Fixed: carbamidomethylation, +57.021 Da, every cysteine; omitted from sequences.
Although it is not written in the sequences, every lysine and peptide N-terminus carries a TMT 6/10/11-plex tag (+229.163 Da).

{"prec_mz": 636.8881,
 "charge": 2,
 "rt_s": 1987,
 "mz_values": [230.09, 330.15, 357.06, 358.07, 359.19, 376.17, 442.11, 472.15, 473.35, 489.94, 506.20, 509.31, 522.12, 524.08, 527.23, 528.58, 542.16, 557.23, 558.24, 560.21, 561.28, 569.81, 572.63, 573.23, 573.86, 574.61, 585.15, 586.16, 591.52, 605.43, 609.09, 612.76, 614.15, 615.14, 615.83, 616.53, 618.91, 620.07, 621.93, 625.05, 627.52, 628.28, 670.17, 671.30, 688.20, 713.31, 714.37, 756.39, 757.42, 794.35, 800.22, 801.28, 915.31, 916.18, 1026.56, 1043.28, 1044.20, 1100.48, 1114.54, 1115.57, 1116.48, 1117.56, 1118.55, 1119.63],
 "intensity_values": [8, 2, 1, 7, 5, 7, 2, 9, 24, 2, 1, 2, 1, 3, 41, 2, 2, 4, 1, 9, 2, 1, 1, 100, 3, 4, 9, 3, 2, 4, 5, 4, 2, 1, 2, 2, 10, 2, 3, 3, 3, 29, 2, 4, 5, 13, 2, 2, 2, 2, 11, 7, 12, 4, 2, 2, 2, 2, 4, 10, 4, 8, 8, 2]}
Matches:
- QNLQSPK - very high, 99%
Formula: C50[13C]8H99N13[15N]2O16 | Precursor error: +1.0 ppm | Share of listed intensity explained: 28% | Bonds covered: 6 of 6 | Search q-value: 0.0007 | Precursor neutral mass: 1271.762 Da
Explained peaks: a1 at 330.15, y1 at 376.17, b2 at 472.15, y2 at 473.35, y3-H2O at 542.16, a3 at 557.23, y3 at 560.21, y3 13C at 561.28, b3 at 585.15, b3 13C at 586.16, y4-NH3 at 671.30, y4 at 688.20, b4 at 713.31, b4 13C at 714.37, b5 at 800.22, y6 at 915.31, y6 13C at 916.18

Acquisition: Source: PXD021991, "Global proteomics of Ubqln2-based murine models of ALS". Species listed for the study: Homo sapiens and Mus musculus. Conditions of this sample: material: hippocampus; tmt channels: Ubqln2 knockout and wild type littermates mixed; method: TMT10-plex SPS-MS3, Orbitrap Fusion; fraction: 8. The digesting enzyme was trypsin. Ion dissociation was performed by CID. MS2 resolution: low (0.5 m/z tolerance).